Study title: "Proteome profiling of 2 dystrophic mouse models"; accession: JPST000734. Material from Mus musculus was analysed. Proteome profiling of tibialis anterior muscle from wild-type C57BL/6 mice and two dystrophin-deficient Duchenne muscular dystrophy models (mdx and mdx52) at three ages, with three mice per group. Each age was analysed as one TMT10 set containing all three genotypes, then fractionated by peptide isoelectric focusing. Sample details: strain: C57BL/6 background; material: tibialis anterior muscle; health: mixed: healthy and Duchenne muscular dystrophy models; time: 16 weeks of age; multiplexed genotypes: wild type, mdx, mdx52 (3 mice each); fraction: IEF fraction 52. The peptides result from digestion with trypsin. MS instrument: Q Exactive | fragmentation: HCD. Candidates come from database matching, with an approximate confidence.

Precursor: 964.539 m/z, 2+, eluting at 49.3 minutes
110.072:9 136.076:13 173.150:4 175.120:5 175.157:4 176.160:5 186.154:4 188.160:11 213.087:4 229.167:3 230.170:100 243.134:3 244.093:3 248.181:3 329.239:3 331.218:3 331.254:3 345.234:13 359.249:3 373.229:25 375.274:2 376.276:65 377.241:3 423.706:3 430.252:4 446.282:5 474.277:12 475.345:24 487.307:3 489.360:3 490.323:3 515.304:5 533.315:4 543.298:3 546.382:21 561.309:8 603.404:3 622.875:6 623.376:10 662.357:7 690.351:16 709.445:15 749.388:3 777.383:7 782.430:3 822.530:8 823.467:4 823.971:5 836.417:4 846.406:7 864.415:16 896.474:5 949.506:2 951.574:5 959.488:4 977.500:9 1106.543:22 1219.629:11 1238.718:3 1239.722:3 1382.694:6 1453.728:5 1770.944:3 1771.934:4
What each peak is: 136.076 immonium Y, 230.170 tag ion, 243.134 int. LE, 345.234 a1, 359.249 y1-NH3, 373.229 b1, 376.276 y1, 446.282 a2, 474.277 b2, 475.345 y2, 533.315 a3, 543.298 b3-H2O, 546.382 y3, 561.309 b3, 662.357 a4, 690.351 b4, 709.445 y4, 749.388 a5, 777.383 b5, 822.530 y5, 836.417 a6, 846.406 b6-H2O, 864.415 b6, 949.506 a7, 951.574 y6, 959.488 b7-H2O, 977.500 b7, 1106.543 b8, 1219.629 b9, 1238.718 y9, 1239.722 y9 M+1, 1382.694 b10, 1453.728 b11
Candidate: [TMT6plex]-E[Methyl]TSESSLELYAVK[TMT6plex]
Chance of being right: 0.90
Mods: a TMT 6/10/11-plex tag on the N-terminus, methylation on E1 and a TMT 6/10/11-plex tag on K13; Matched intensity: 77%; Bond coverage: 12 of 12; From protein: Titin (Ttn, A2ASS6); Location: 5145-5157; Precursor neutral mass: 1927.063 Da